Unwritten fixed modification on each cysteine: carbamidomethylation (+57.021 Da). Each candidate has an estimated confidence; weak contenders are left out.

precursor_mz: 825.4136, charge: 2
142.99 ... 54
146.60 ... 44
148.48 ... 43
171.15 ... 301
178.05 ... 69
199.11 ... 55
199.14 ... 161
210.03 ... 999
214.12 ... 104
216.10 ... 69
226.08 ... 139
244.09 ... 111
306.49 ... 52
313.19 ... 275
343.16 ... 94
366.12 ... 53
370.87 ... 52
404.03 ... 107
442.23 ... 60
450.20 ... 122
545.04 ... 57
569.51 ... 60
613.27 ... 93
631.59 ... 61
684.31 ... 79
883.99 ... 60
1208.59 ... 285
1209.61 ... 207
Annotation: 450.20 [y4], 613.27 [y5 +Y], 684.31 [y6 +A], 199.14 [b2 +VV], 313.19 [b3 +N], 442.23 [b4 +E], 171.15 [a2], 214.12 [internal-AAA], 343.16 [internal-VNE]
Hits: {"VVNEPTAAALAYGMDK": "90%"}
Mods: none
Molecular formula: C72H116N18O24S
Calculated mass: 1648.8131 Da
Precursor error: -0.2 ppm

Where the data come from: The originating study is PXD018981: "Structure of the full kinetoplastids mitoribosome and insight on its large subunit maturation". The study's record names Leishmania tarentolae and Trypanosoma cruzi cruzi. Protein digestion was performed with trypsin. MS/MS acquired on Q Exactive.